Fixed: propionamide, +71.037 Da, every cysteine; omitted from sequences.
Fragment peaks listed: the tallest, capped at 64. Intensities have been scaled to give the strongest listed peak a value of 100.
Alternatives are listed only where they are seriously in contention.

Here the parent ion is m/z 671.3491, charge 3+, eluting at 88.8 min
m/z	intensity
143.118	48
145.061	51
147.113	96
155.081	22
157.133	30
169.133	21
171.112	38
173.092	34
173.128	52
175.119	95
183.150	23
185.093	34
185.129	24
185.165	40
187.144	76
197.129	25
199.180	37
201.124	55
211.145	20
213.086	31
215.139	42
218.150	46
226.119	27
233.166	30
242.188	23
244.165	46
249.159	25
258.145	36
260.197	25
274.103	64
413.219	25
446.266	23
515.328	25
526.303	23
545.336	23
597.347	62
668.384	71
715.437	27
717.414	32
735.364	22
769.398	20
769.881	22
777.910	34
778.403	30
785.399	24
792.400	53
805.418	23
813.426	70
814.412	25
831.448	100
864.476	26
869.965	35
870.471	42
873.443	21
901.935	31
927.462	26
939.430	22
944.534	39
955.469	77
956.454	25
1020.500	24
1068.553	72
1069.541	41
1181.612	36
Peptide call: SGELAVQALEQFATVVEAK with a sodium ion in place of a proton (+21.982 Da); the site is not settled (90%)
Source protein: Very long-chain specific acyl-CoA dehydrogenase, mitochondrial (ACADVL, P48818)
Organism: Bos taurus
Neutral mass: 2011.025 Da
What each peak is: 145.061 (b2); 147.113 (y1); 201.124 (y2-NH3); 218.150 (y2); 274.103 (b3); 446.266 (y4); 545.336 (y5); 717.414 (y7); 769.398 (y14-NH3++); 777.910 (y14++); 813.426 (y15++); 864.476 (y8); 869.965 (y16++); 870.471 (y16++ iso1); 1020.500 (b10)

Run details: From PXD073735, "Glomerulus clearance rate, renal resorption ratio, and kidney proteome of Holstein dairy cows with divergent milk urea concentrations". Sample organism: Bos taurus. The sample: strain: German Holstein; material: kidney cortex and medulla; medium: total mixed ration, 15% crude protein. The proteins were cleaved with trypsin. Spectrometer: Q Exactive HF.